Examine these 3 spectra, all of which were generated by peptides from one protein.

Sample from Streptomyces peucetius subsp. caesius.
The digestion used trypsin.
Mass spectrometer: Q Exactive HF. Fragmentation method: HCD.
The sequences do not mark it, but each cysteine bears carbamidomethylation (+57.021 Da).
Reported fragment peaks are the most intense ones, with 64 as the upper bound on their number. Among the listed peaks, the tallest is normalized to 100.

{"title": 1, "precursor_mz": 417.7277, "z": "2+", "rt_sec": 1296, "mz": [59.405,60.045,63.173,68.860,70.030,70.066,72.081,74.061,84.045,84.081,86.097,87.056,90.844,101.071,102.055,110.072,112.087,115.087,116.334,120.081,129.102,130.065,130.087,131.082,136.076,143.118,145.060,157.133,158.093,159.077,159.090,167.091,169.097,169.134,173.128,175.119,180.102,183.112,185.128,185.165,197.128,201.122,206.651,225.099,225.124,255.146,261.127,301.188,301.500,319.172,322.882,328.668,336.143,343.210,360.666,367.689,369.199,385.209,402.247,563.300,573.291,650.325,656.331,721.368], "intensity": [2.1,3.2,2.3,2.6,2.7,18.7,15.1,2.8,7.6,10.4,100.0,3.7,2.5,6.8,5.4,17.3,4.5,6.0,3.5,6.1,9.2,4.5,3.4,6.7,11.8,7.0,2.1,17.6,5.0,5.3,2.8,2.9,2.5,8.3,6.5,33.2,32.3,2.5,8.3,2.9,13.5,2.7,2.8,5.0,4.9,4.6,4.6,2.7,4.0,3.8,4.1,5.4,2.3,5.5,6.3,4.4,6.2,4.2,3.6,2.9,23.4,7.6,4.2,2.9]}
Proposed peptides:
#1 IASGYAPR [confident]
Assignments:
60.045  Imm-S
70.066  Imm-P
86.097  Imm-L/I
112.087  Imm-R-NH3
131.082  int(AS-CO)
136.076  Imm-Y
145.060  int(SG)
157.133  a2+
158.093  y1-NH3+
159.077  int(AS)
169.097  int(AP)
175.119  y1+
185.128  b2+
255.146  y2-NH3+
343.210  y3+
563.300  y5+
650.325  y6+
721.368  y7+

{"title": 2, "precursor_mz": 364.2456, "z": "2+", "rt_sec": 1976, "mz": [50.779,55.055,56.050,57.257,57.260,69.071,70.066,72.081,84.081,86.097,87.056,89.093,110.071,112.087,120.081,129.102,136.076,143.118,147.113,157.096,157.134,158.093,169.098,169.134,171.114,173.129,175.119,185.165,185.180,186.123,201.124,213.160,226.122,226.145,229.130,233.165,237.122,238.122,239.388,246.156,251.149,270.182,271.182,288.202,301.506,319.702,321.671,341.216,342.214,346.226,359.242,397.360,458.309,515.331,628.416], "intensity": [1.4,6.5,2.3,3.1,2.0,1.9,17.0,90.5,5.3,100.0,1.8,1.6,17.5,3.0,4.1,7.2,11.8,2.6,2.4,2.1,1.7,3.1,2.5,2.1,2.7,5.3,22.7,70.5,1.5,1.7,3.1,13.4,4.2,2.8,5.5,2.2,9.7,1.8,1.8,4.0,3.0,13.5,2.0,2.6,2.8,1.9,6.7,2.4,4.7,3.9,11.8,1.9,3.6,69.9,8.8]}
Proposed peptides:
#1 VLGVIAR [confident]
Assignments:
72.081  Imm-V
86.097  Imm-L/I
112.087  Imm-R-NH3
129.102  int(GV-CO)
143.118  int(LG-CO)
157.096  int(GV)
158.093  y1-NH3+
171.114  int(LG)
175.119  y1+
185.165  a2+
213.160  b2+
229.130  y2-NH3+
246.156  y2+
270.182  b3+
341.216  int(GVIA)
342.214  y3-NH3+
359.242  y3+
458.309  y4+
515.331  y5+
628.416  y6+

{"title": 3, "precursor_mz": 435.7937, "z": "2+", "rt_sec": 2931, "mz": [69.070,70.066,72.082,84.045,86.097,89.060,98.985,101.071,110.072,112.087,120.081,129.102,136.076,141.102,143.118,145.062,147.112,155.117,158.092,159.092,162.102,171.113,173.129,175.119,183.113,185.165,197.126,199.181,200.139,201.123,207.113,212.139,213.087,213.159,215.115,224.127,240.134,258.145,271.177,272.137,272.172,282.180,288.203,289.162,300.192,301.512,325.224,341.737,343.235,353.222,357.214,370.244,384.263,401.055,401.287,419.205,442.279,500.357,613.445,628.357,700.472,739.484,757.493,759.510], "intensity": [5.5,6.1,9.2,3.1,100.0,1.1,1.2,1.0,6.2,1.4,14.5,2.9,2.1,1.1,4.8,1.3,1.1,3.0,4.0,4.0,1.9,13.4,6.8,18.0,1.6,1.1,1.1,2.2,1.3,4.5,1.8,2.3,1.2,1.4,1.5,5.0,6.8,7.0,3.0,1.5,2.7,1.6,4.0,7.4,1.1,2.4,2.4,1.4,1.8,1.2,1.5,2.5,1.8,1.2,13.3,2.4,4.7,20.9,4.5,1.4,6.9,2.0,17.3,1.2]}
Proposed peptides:
#1 IGSLVLLR [confident]
Assignments:
72.082  Imm-V
86.097  Imm-L/I
112.087  Imm-R-NH3
143.118  a2+
145.062  int(GS)
158.092  y1-NH3+
171.113  b2+
173.129  int(SL-CO)
175.119  y1+
183.113  int(SL-H2O)
185.165  int(LV-CO)
201.123  int(SL)
213.159  int(LV)
240.134  b3-H2O+
258.145  b3+
271.177  y2-NH3+
282.180  int(SLV-H2O)
288.203  y2+
300.192  int(SLV)
341.737  y6-H2O++
353.222  b4-H2O+
357.214  int(GSLV)
370.244  y7-H2O++
384.263  y3-NH3+
401.287  y3+
500.357  y4+
613.445  y5+
700.472  y6+
739.484  y7-H2O+
757.493  y7+

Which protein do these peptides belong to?
histidine kinase (OGH68_24505, A0ABY6II14).

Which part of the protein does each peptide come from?
VLGVIAR (117-123), IASGYAPR (230-237), IGSLVLLR (262-269).

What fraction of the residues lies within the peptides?
23 of the 491 residues, or 5%.